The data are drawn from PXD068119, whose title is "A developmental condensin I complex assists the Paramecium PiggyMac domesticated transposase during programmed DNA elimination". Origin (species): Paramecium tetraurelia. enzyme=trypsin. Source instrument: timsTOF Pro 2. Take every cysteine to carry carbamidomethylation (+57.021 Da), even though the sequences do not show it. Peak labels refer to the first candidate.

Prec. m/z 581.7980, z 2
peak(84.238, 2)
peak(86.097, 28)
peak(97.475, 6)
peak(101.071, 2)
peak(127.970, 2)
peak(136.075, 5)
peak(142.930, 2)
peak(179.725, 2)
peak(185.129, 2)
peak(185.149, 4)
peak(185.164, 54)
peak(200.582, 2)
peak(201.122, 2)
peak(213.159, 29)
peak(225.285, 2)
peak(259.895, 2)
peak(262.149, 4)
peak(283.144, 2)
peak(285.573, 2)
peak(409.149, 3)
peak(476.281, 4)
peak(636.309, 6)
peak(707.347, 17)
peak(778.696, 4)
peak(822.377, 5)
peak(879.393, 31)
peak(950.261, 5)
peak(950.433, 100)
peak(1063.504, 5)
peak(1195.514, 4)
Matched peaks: {"Imm-L/I": 86.097, "internal-LA": 185.129, "a2": 185.164, "internal-IS": 201.122, "b2": 213.159, "y2": 262.149, "y4": 476.281, "y5": 636.309, "y6": 707.347, "y7": 822.377, "y8": 879.393, "y9": 950.433, "y10": 1063.504}
Candidate: VLAGDACTISR [0.99]
Modified residues: only the fixed ones; Molecular formula: C47H83N15O17S; Calculated monoisotopic mass: 1161.5812 Da; Precursor error: +0.2 ppm; Matched intensity: 85%; Bonds covered: 8 of 10; Taxon: Paramecium tetraurelia; Precursor neutral mass: 1161.581 Da